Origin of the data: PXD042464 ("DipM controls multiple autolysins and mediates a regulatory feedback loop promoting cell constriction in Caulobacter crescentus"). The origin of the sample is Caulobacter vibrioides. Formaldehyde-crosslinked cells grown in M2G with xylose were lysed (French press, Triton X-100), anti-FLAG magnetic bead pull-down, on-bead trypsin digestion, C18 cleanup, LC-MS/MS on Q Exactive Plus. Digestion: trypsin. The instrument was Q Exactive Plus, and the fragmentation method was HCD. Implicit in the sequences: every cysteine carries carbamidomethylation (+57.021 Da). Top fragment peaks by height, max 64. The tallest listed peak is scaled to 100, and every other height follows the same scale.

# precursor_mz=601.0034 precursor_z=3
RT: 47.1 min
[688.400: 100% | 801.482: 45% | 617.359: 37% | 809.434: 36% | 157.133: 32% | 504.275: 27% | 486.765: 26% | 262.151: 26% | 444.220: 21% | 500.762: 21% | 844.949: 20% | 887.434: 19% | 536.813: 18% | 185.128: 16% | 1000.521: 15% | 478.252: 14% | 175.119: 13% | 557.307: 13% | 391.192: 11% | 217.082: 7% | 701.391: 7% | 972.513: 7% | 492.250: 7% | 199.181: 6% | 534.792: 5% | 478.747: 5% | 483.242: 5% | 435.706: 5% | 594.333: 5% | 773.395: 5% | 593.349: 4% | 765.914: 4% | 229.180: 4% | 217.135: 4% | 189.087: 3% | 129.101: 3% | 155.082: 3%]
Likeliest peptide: RKGNTSENLIALLESR
Probability: 0.99
Next best: none close
Modified residues: none
Precursor mass error: +1.7 ppm
Explained intensity: 71%
Bond coverage: 10 of 15
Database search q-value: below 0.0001
Protein's organism: Caulobacter vibrioides
Measured neutral mass: 1799.988 Da
Residues the ladder does not order: R1-T5, S6-E7
Fragment matches: int. IA-CO 157.133, y1 175.119, int. IA 185.128, int. TS 189.087, int. SE 217.082, y2 262.151, y3 391.192, b8-NH3++ 435.706, b8++ 444.220, b9-NH3++ 492.250, b9++ 500.762, y4 504.275, b5 557.307, y5 617.359, y6 688.400, b7 773.395, y7 801.482, b8 887.434, b9 1000.521